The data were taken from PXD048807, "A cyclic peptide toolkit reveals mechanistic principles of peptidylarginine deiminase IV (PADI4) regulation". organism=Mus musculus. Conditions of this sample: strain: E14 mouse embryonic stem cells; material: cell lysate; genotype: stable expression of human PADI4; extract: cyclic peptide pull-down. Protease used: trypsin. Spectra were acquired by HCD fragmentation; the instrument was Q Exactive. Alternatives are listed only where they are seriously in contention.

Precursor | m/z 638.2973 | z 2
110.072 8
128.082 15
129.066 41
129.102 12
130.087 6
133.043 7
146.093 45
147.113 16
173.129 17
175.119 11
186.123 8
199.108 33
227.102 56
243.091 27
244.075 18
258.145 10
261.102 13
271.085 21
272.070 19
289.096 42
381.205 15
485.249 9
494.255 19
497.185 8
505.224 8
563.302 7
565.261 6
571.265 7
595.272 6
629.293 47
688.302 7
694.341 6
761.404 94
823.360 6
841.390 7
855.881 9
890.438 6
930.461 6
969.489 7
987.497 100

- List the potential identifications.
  {"QC[Carbamidomethyl]PEPTSTVEK": "99%"}

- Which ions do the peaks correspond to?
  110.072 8 n/a
128.082 15 n/a
129.066 41 n/a
129.102 12 y1-H2O
130.087 6 y1-NH3
133.043 7 imm C(cam)
146.093 45 n/a
147.113 16 y1
173.129 17 n/a
175.119 11 n/a
186.123 8 n/a
199.108 33 PT internal
227.102 56 PE internal
243.091 27 n/a
244.075 18 n/a
258.145 10 y2-H2O
261.102 13 a2
271.085 21 b2-H2O
272.070 19 b2-NH3
289.096 42 b2
381.205 15 y7^2
485.249 9 y9-H2O^2
494.255 19 y9^2
497.185 8 b4-H2O
505.224 8 n/a
563.302 7 y5
565.261 6 y10-H2O^2
571.265 7 n/a
595.272 6 n/a
629.293 47 p-H2O^2
688.302 7 n/a
694.341 6 n/a
761.404 94 y7
823.360 6 n/a
841.390 7 n/a
855.881 9 n/a
890.438 6 y8
930.461 6 n/a
969.489 7 y9-H2O
987.497 100 y9

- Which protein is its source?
  Probable helicase senataxin (Setx, A2AKX3), residues 1264 to 1274.

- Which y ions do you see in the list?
  y1, y5, y7, y8 and y9.